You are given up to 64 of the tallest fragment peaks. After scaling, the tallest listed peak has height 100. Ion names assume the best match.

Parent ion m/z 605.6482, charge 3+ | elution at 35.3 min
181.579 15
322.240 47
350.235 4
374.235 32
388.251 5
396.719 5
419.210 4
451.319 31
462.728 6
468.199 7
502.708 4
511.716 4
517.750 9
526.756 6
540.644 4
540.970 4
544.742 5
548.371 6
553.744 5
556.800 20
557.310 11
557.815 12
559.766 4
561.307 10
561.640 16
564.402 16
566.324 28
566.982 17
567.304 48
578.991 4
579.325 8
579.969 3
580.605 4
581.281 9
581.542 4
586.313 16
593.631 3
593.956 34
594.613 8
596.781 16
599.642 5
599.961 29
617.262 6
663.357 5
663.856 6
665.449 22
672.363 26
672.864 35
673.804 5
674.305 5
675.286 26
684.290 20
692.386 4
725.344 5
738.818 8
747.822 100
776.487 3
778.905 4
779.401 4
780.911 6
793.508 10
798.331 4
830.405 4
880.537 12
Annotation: 451.319 = y1 | 564.402 = y2 | 665.449 = y3 | 793.508 = y4 | 880.537 = y5 | 566.324 = y7²⁺ | 672.363 = y9²⁺ | 684.290 = b3 | 798.331 = b4 | 468.199 = b5²⁺ | 511.716 = b6²⁺ | 776.487 = y4-NH3 | 388.251 = y4-H2O²⁺ | 557.815 = y7-NH3²⁺ | 663.357 = y9-H2O²⁺ | 663.856 = y9-NH3²⁺ | 586.313 = b3-H3PO4 | 419.210 = b5-H3PO4²⁺ | 462.728 = b6-H3PO4²⁺ | 502.708 = b6-H2O²⁺ | 526.756 = b7-H3PO4²⁺ | 617.262 = b8-H2O²⁺ | 673.804 = b9-H2O²⁺ | 599.642 = precursor-H2O³⁺ | 672.864 = y9²⁺ iso1 | 674.305 = b9-H2O²⁺ iso1
Putative peptide: [+304.2071]-S[+79.9663]PDNHSQTLK[+304.2071]
Reliability: almost certain
Mods: a TMTpro tag on the N-terminus, phosphorylation on S1 and a TMTpro tag on K10
Mass error: +0.4 ppm
Bonds covered: 8 of 9
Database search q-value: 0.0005
Protein: Tyrosine-protein phosphatase non-receptor type 12 (Ptpn12, P35831)
Position in protein: 555-564
Observed mass: 1813.923 Da

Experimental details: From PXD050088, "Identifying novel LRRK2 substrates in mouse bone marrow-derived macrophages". Species sampled: Mus musculus. Sample details: material: bone marrow-derived macrophages. Protein digestion was performed with trypsin. Measured on Orbitrap Eclipse (CID).